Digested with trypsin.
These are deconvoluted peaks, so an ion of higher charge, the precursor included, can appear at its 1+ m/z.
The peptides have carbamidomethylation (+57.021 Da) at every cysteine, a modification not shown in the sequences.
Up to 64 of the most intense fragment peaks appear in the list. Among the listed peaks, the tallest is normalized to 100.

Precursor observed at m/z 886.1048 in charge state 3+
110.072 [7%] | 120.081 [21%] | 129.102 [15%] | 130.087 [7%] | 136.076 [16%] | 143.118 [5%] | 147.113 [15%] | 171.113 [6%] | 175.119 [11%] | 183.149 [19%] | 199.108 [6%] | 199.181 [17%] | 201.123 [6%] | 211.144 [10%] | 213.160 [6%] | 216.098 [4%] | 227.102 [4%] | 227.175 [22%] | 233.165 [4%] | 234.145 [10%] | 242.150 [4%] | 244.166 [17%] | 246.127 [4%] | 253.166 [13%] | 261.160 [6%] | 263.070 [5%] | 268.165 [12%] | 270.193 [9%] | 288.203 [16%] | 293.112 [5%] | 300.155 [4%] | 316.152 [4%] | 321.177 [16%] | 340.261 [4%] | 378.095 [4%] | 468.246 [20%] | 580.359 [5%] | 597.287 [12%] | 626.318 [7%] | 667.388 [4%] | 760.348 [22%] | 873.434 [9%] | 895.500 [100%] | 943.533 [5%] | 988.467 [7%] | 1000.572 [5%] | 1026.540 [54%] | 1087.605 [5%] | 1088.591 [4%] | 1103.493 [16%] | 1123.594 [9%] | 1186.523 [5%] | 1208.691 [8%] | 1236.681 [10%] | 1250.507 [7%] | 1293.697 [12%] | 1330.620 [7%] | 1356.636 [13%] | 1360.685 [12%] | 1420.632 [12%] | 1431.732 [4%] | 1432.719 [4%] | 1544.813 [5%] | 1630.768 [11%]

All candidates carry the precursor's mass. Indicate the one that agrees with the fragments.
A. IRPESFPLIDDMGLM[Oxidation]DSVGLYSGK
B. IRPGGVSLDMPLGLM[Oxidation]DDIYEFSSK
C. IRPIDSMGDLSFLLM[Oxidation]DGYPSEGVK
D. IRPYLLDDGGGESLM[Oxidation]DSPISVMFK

Select B (IRPGGVSLDMPLGLM[Oxidation]DDIYEFSSK). Match counts for b and y ions: 2 for A, 19 for B, 2 for C and 2 for D.

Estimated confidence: 99%
Annotated peaks:
147.113 → y1
234.145 → y2
321.177 → y3
468.246 → y4
597.287 → y5
760.348 → y6
873.434 → y7
988.467 → y8
1103.493 → y9
1420.632 → y12
1630.768 → y14
270.193 → b2
580.359 → b6
667.388 → b7
895.500 → b9
1026.540 → b10
1123.594 → b11
1236.681 → b12
1293.697 → b13
129.102 → y1-H2O
130.087 → y1-NH3
1186.523 → y10-CH4SO
1356.636 → y12-CH4SO
253.166 → b2-NH3
175.119 → b3-H2O^2
1208.691 → a12
143.118 → internal-LG-CO
171.113 → internal-LG
183.149 → internal-PL-CO
201.123 → internal-SL
211.144 → internal-PL
263.070 → internal-M[Oxidation]D
268.165 → internal-PLG
293.112 → internal-YE
316.152 → internal-SLD
378.095 → internal-M[Oxidation]DD
120.081 → F immonium
136.076 → Y immonium